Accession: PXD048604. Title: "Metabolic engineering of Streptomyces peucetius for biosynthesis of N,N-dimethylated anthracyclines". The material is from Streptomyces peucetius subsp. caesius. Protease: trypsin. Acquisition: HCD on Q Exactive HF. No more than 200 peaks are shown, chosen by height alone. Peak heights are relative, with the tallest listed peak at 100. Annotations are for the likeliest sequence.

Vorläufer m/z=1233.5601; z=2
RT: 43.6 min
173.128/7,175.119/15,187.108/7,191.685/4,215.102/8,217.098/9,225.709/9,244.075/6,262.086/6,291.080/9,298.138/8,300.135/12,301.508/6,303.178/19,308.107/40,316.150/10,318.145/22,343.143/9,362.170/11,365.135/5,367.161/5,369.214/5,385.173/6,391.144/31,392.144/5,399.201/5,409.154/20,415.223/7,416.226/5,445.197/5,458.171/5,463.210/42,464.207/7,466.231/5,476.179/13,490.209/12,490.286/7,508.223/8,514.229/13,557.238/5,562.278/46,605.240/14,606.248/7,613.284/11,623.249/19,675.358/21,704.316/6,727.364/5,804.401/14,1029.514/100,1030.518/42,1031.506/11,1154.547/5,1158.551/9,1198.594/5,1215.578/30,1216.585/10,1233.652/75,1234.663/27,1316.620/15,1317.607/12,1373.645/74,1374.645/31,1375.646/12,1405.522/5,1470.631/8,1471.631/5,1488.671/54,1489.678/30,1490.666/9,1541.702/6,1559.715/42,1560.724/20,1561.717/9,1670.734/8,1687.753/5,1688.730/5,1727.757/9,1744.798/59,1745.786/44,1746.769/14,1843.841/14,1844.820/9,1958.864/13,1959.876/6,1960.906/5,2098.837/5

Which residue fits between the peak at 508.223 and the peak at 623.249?
Measured gap 115.026 versus residue mass 115.027: a match to aspartate (D).

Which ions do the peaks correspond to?
mz,ion
175.119,y1+
303.178,y3+
463.210,y4+
562.278,y5+
675.358,y6+
804.401,y7+
1029.514,y9+
1158.551,y10+
1215.578,y11+
1316.620,y12+
1373.645,y13+
1488.671,y14+
1559.715,y15+
1687.753,y16+
1744.798,y17+
1843.841,y18+
1958.864,y19+
308.107,b2+
409.154,b3+
508.223,b4+
623.249,b5+
445.197,y4-H2O+
1541.702,y15-H2O+
1670.734,y16-NH3+
1727.757,y17-NH3+
391.144,b3-H2O+
490.209,b4-H2O+
605.240,b5-H2O+
704.316,b6-H2O+
187.108,int. VD-CO
215.102,int. VD
244.075,int. C(+57.02)T-H2O
262.086,int. C(+57.02)T
298.138,int. TVD-H2O
316.150,int. TVD
385.173,int. TGEP
476.179,int. C(+57.02)TVD
392.144,b3-H2O+ M+1
606.248,b5-H2O+ M+1
1030.518,y9+ M+1
1216.585,y11+ M+1
1374.645,y13+ M+1
1375.646,y13+ M+2
1489.678,y14+ M+1
1560.724,y15+ M+1
1561.717,y15+ M+2
1745.786,y17+ M+1
1959.876,y19+ M+1

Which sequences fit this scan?
FC(+57.02)TVDVGQAN(+0.98)GTGEPQEIVC(+57.02)GAR [high]

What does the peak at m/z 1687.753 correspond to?
The annotation at m/z 1687.753 is y16+, which stands for the last 16 residues (QANGTGEPQEIVCGAR), charge 1+.

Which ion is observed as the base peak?
m/z 1029.514: y9+, the last 9 residues (PQEIVCGAR), charge 1+.

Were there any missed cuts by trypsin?
Missed sites: 0.